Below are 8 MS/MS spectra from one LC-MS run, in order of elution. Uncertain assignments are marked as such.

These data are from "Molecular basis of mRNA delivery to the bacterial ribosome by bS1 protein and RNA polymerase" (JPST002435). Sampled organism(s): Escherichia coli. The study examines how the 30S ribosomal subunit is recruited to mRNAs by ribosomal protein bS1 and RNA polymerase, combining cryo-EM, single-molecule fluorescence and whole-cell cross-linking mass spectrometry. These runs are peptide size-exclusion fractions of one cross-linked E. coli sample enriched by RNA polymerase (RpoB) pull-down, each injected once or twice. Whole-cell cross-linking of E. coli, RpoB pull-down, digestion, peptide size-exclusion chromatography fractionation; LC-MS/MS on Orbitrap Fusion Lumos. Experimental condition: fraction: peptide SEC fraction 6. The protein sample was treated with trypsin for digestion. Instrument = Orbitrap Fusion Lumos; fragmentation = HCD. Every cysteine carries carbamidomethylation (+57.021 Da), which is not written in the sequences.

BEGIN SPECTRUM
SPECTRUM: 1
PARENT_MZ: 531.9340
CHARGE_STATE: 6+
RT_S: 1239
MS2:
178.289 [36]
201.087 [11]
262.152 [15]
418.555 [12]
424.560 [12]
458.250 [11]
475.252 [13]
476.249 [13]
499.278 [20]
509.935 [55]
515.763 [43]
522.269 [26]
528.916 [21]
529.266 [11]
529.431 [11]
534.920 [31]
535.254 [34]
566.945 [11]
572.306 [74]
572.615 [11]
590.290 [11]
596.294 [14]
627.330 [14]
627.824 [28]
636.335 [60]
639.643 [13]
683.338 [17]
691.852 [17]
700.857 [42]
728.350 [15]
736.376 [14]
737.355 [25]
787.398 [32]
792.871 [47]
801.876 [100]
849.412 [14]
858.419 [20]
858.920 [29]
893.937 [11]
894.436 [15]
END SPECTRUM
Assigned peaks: 262.152 (y2 +SR) | 476.249 (y4 +DV) | 787.398 (y7 +PVD) | 458.250 (y8(2+) +K) | 515.763 (y9(2+) +D) | 572.306 (y10(2+) +L) | 636.335 (y11(2+) +Q) | 424.560 (y11(3+)) | 700.857 (y12(2+) +E) | 736.376 (y13(2+) +A) | 737.355 (b13(2+)) | 801.876 (b14(2+) +E) | 534.920 (b14(3+)) | 858.419 (b15(2+) +I) | 572.615 (b15(3+)) | 893.937 (b16(2+) +A) | 596.294 (b16(3+)) | 627.330 (y11-18(2+)) | 627.824 (y11-17(2+)) | 691.852 (y12-18(2+)) | 728.350 (b13-18(2+)) | 792.871 (b14-18(2+)) | 849.412 (b15-18(2+)) | 201.087 (int. AE) | 535.254 (b14(3+) iso1) | 858.920 (b15(2+) iso1) | 894.436 (b16(2+) iso1)
Best match: ELSHKLDHEPSAEEIAEQLDKPVDDVSR, probable

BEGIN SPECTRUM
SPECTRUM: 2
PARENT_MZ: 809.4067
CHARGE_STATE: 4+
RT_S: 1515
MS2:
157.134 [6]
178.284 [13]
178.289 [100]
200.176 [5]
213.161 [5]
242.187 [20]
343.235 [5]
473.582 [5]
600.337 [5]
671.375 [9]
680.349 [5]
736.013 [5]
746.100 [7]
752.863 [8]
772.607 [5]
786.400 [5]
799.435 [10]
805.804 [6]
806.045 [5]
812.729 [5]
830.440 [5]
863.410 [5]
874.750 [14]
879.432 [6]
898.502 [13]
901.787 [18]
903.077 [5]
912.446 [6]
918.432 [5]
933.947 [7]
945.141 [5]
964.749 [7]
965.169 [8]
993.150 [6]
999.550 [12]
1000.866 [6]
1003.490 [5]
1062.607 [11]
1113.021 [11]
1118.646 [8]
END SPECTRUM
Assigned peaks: 343.235 (y3 +PVK) | 600.337 (y5 +QE) | 671.375 (y6 +A) | 799.435 (y7 +Q) | 898.502 (y8 +V) | 933.947 (b16(2+))
Best match: EQTPEKETEVQNEQPVVEEIVQAQEPVK, possible

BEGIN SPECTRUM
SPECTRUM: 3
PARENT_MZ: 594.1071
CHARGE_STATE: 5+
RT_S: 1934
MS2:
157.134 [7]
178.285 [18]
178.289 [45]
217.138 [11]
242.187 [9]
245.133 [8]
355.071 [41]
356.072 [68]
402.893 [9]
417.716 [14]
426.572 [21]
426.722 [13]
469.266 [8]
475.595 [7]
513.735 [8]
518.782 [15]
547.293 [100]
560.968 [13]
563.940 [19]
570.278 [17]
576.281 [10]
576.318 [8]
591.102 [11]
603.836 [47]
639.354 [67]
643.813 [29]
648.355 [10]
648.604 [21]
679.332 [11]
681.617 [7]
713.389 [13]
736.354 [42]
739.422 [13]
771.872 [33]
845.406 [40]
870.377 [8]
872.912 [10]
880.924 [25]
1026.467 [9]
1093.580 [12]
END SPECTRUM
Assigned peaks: 870.377 (y7) | 1026.467 (y9 +GV) | 513.735 (y9(2+)) | 570.278 (y10(2+) +L) | 643.813 (y11(2+) +F) | 679.332 (y12(2+) +A) | 736.354 (y13(2+) +N) | 771.872 (y14(2+) +A) | 845.406 (y15(2+) +F) | 563.940 (y15(3+)) | 880.924 (y16(2+) +A) | 426.722 (b8(2+)) | 518.782 (b10(2+) +IA) | 1093.580 (b11 +G) | 547.293 (b11(2+)) | 603.836 (b12(2+) +I) | 402.893 (b12(3+)) | 639.354 (b13(2+) +A) | 426.572 (b13(3+)) | 475.595 (b14(3+) +F) | 560.968 (b17(3+) +ANA) | 417.716 (b8-18(2+))
Best match: ERVHSAATIAGIAFANAFLGVCHSMAHK, probable

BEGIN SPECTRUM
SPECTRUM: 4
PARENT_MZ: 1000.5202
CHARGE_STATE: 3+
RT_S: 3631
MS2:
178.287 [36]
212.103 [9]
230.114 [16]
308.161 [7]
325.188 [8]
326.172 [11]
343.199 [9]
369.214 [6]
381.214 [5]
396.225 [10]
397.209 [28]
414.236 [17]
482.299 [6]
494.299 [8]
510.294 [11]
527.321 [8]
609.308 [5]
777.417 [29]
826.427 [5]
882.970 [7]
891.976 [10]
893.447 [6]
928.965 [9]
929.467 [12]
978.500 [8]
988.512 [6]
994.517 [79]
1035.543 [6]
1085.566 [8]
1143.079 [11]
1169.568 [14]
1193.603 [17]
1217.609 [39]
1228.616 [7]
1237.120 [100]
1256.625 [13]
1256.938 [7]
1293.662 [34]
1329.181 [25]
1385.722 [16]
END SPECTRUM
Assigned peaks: 381.214 (y3 +AYK) | 494.299 (y4 +L) | 777.417 (y7 +PAD) | 1217.609 (y11) | 609.308 (y11(2+)) | 893.447 (y16(2+)) | 928.965 (y17(2+) +A) | 978.500 (y18(2+) +V) | 1085.566 (y20(2+) +TL) | 1143.079 (y21(2+) +D) | 1193.603 (y22(2+) +T) | 1237.120 (y23(2+) +S) | 1293.662 (y24(2+) +I) | 1329.181 (y25(2+) +A) | 230.114 (b2 +QT) | 343.199 (b3 +L) | 414.236 (b4 +A) | 527.321 (b5 +I) | 1385.722 (b14) | 891.976 (b17(2+) +HFL) | 1228.616 (y23-17(2+)) | 212.103 (b2-18) | 325.188 (b3-18) | 326.172 (b3-17) | 396.225 (b4-18) | 397.209 (b4-17) | 510.294 (b5-17) | 826.427 (b16-18(2+)) | 882.970 (b17-18(2+)) | 994.517 (prec-18(3+)) | 929.467 (y17(2+) iso1)
Best match: QTLAISTDTLVAGNHFLPDIDPADLAYK, confident

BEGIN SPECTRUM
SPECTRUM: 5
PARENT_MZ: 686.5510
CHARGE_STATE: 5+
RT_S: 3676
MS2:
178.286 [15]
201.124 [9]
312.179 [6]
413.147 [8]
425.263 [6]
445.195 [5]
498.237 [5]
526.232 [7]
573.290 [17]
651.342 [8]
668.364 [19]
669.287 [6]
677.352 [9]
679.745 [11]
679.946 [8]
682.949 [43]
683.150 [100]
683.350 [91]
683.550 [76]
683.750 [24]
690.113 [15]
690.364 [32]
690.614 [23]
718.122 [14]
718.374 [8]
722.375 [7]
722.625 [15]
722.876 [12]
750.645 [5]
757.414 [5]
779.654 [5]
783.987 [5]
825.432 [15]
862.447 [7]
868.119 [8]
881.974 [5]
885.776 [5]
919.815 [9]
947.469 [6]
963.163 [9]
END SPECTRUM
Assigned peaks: 312.179 (y2 +HR) | 425.263 (y3 +L) | 757.414 (y6 +ANF) | 825.432 (y14(2+)) | 881.974 (y15(2+) +L) | 919.815 (y24(3+)) | 413.147 (b3-17) | 526.232 (b4-17) | 682.949 (prec-18(5+)) | 683.150 (prec-17(5+)) | 683.350 (prec-17(5+) iso1) | 683.550 (prec-17(5+) iso2) | 683.750 (prec-17(5+) iso3)
Best match: QWDLEGVQFHPESILSEQGHQLLANFLHR, possible

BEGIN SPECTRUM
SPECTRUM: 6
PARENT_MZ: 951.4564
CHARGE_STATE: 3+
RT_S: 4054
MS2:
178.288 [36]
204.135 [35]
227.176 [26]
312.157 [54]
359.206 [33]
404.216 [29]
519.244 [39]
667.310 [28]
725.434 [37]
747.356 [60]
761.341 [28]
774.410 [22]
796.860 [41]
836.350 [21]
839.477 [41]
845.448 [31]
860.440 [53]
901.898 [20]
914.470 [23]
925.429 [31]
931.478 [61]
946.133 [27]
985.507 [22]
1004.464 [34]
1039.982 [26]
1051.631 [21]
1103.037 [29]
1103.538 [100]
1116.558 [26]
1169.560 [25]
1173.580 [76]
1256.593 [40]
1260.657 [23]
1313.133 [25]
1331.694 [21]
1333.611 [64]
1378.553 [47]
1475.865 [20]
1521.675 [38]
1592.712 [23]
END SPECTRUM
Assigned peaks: 204.135 (y2 +GK) | 404.216 (y4 +AE) | 519.244 (y5 +D) | 747.356 (y7 +DL) | 860.440 (y8 +L) | 931.478 (y9 +A) | 1116.558 (y11 +GQ) | 1173.580 (y12 +G) | 1333.611 (y13 +C) | 667.310 (y13(2+)) | 1521.675 (y15 +GM) | 761.341 (y15(2+)) | 1592.712 (y16 +A) | 796.860 (y16(2+)) | 925.429 (y19(2+) +SGI) | 1004.464 (y21(2+) +SA) | 1039.982 (y22(2+) +A) | 774.410 (b7) | 845.448 (b8 +A) | 1260.657 (b13) | 1331.694 (b14 +A) | 914.470 (b9-18) | 985.507 (b10-18)
Best match: ISMISELASASGIAGMCGGQALDLDAEGK, confident

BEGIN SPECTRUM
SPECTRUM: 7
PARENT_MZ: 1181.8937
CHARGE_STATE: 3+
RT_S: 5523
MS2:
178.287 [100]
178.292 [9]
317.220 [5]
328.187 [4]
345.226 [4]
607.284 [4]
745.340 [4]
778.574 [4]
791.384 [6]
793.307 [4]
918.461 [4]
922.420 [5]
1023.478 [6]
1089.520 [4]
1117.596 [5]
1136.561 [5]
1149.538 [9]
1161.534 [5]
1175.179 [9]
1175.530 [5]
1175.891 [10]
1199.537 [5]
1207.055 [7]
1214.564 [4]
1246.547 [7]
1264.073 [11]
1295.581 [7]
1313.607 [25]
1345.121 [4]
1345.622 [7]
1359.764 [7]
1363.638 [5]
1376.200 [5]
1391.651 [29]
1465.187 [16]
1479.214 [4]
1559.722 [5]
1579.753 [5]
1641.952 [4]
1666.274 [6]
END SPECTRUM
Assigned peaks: 1149.538 (y18(2+)) | 1207.055 (y19(2+) +D) | 1264.073 (y20(2+) +N) | 1313.607 (y21(2+) +V) | 1391.651 (y23(2+) +GV) | 1465.187 (y24(2+) +F) | 918.461 (b9) | 1175.891 (prec-18(3+))
Best match: DIASDLFGVVNDNPDIITNVYRDDEWFMNR, possible

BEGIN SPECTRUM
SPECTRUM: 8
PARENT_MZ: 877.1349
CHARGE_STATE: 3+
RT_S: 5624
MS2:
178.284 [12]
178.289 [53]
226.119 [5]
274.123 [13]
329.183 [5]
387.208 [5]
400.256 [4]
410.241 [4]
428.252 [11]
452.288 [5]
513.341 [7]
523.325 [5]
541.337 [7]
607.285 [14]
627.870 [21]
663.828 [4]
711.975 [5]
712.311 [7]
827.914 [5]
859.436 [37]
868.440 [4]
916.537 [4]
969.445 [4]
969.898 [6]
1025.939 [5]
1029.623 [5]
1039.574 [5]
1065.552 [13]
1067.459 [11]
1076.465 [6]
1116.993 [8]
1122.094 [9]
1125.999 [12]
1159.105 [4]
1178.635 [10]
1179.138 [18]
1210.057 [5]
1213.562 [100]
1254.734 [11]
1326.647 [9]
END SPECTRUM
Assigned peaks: 1065.552 (y20(2+)) | 1122.094 (y21(2+) +L) | 1178.635 (y22(2+) +I) | 274.123 (b2 +IC) | 387.208 (b3 +I) | 1179.138 (y22(2+) iso1)
Best match: ICILADADSDGLHIATLLCALFVK, possible